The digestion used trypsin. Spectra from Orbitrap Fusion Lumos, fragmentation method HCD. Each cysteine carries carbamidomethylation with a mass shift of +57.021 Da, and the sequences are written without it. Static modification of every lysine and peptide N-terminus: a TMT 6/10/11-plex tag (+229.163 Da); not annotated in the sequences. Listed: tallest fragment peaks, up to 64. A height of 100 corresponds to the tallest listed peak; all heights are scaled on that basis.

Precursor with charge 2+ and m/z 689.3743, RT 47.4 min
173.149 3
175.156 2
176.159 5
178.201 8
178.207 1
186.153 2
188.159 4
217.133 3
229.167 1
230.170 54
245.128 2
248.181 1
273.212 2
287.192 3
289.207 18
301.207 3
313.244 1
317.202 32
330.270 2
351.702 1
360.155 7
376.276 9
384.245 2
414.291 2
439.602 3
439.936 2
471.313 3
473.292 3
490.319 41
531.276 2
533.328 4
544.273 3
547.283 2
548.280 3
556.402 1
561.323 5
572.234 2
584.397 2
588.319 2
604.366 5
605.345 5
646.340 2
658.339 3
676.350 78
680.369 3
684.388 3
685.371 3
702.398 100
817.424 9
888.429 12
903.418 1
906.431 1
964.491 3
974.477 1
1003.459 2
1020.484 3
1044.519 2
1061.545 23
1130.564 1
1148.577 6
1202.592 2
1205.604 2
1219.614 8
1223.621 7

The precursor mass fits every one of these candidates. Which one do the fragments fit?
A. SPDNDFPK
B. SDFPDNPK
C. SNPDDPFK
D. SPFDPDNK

Choice D, SPFDPDNK. Totals of matched b and y ions: 5 for A, 7 for B, 4 for C and 13 for D.

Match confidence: confident
Annotation: int PF-CO 217.133, cleaved tag 230.170, int PF 245.128, a_1 289.207, b_1 317.202, y_4^2 351.702, int PFD 360.155, y_1 376.276, y_2-NH3 473.292, y_2 490.319, y_7^2 531.276, a_3 533.328, b_3 561.323, int PFDPD 572.234, y_3-NH3 588.319, y_3 605.345, b_4-H2O 658.339, b_4 676.350, precursor-H2O^2 680.369, y_4-H2O 684.388, y_4-NH3 685.371, y_4 702.398, y_5 817.424, b_6 888.429, y_6 964.491, y_7-NH3 1044.519, y_7 1061.545